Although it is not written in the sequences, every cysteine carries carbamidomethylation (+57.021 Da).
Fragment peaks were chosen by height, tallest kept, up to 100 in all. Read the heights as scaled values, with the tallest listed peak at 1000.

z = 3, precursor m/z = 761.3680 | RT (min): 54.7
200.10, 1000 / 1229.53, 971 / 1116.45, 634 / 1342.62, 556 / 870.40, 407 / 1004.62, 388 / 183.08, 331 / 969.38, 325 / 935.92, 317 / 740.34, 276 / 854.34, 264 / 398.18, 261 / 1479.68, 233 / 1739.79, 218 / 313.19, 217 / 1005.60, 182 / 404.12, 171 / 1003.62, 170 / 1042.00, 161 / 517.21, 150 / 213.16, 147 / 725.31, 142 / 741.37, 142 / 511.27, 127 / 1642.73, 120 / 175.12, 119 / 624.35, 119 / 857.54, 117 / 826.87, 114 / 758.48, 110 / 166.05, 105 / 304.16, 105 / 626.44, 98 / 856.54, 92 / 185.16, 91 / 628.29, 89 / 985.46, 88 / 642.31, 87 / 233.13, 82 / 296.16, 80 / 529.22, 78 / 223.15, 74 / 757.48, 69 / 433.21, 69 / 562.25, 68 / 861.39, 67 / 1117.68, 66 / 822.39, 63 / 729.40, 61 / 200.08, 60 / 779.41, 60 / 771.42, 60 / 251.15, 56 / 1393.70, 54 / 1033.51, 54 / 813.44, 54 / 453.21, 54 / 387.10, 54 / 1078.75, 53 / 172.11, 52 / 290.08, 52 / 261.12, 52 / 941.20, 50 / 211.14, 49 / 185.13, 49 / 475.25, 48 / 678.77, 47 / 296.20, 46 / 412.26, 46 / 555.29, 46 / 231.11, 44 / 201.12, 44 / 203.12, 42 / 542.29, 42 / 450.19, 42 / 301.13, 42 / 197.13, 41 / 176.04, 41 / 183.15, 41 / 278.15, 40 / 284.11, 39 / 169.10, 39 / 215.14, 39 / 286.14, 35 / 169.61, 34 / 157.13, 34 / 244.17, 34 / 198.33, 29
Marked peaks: a(2) at 172.11, y(1) at 175.12, b(2)-NH3 at 183.08, int(IV-CO) at 185.16, b(2) at 200.10, int(VM-CO) at 203.12, int(IV) at 213.16, int(HI-CO) at 223.15, int(VM) at 231.11, int(PY-CO) at 233.13, int(HI) at 251.15, int(PY) at 261.12, b(3)-NH3 at 296.16, int(YH) at 301.13, y(2) at 304.16, b(3) at 313.19, int(PYH) at 398.18, b(4) at 412.26, y(3) at 433.21, int(PYHI) at 511.27, int(MPYH) at 529.22, y(4) at 562.25, int(PYHIL) at 624.35, y(5) at 725.31, y(11) 2+ at 740.34, int(PYHILF) at 771.42, y(6) at 854.34, y(13)-H2O 2+ at 861.39, y(13) 2+ at 870.40, y(14) 2+ at 935.92, y(7) at 969.38, y(15) 2+ at 985.46, y(16) 2+ at 1042.00, y(8) at 1116.45, y(9) at 1229.53, y(10) at 1342.62, y(11) at 1479.68, y(12) at 1642.73, y(13) at 1739.79
Suggested sequence: AQIVMPYHILFDEYEEER [very strong]
Modified residues: none
Chemical formula: C104H152N24O32S
Calculated mass: 2281.0725 Da
Explained intensity: 69%
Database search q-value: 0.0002
Organism: Anaerostipes caccae
Precursor neutral mass: 2281.082 Da
Order taken from the database: A1-Q2

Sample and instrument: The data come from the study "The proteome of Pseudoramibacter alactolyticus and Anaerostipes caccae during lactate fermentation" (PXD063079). Species listed for the study: Anaerostipes caccae and Pseudoramibacter alactolyticus. Sample conditions: material: cells; time: mid-exponential phase. Cleavage enzyme: trypsin. The mass spectrometer used was Q Exactive, with HCD as the fragmentation method.